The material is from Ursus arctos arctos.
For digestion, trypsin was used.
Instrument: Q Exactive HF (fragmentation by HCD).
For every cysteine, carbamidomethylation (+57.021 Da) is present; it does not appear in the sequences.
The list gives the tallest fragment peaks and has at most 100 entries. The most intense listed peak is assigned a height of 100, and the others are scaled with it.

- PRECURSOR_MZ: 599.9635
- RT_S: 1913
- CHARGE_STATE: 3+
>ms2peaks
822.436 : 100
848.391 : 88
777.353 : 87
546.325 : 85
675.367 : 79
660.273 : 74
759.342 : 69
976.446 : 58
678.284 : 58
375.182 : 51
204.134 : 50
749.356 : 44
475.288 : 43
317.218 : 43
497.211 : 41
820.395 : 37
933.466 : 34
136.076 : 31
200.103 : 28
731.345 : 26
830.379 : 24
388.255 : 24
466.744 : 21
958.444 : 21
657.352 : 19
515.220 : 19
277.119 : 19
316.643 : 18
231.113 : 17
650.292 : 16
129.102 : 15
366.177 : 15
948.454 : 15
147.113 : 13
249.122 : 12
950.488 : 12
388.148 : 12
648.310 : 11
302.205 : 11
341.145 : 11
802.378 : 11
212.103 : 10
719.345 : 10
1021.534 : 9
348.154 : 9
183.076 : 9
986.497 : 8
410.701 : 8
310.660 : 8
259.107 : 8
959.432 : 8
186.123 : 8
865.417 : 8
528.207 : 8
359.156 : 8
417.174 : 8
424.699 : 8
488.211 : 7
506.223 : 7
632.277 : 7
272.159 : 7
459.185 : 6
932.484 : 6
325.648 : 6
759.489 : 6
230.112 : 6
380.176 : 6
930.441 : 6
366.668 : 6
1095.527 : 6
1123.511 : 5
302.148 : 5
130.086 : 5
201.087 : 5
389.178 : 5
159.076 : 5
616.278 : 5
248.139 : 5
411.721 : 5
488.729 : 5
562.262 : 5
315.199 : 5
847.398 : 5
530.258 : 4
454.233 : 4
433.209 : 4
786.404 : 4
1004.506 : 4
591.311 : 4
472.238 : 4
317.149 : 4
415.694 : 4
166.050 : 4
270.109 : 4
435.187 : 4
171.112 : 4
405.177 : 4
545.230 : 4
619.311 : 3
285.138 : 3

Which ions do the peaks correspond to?
129.102 → y1-H2O
130.086 → y1-NH3
136.076 → imm. Y
147.113 → y1
159.076 → a2
171.112 → internal VA
183.076 → internal EA-H2O
186.123 → y2-H2O
200.103 → internal AQ
201.087 → internal EA
204.134 → y2
212.103 → internal ASA-H2O
230.112 → internal ASA
249.122 → internal FE-CO
259.107 → internal FE-H2O
272.159 → internal SAL
277.119 → internal FE
317.218 → y3
348.154 → internal FEA
359.156 → internal EASA
380.176 → b7-H2O²⁺
388.255 → y4
389.178 → b7²⁺
405.177 → internal QFE
411.721 → y8²⁺
415.694 → b8-H2O²⁺
424.699 → b8²⁺
435.187 → internal FEAS
466.744 → y9-H2O²⁺
475.288 → y5
488.729 → b9²⁺
497.211 → b5-H2O
515.220 → b5
546.325 → y6
562.262 → b10²⁺
650.292 → a6
657.352 → y7-H2O
660.273 → b6-H2O
675.367 → y7
678.284 → b6
749.356 → a7
759.342 → b7-H2O
777.353 → b7
820.395 → a8
822.436 → y8
830.379 → b8-H2O
848.391 → b8
932.484 → y9-H2O
933.466 → y9-NH3
948.454 → a9
950.488 → y9
958.444 → b9-H2O
976.446 → b9
1004.506 → y10-NH3
1021.534 → y10
1095.527 → a10
1123.511 → b10

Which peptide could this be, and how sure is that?
1. EGGRDYVAQFEASALGK	99%

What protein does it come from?
Apolipoprotein A-I (APOA1, A0A452S0P0, Ursus americanus), residues 47 to 63; number of other genes with the same peptide: 1.

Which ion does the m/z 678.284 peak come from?
mz=678.284; ion=b6; description=the first 6 residues (EGGRDY), charge 1+

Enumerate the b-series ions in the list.
b5, b6, b7, b8, b9 and b10.